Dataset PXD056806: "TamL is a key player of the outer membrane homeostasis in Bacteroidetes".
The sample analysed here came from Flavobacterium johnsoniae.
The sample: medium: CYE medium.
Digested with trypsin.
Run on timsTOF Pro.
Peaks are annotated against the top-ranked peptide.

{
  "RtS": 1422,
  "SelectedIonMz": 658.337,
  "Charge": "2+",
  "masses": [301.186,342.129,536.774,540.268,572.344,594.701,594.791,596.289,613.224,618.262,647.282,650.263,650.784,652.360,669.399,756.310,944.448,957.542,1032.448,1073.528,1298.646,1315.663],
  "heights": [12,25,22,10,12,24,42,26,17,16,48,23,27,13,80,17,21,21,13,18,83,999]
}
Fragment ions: y(5) 647.28; b(6) 669.40; prec 1315.66
Potential peptides: {"VM[+15.9949]IPVLDDNQR": "possible, 60%"}
Precursor neutral mass: 1314.659 Da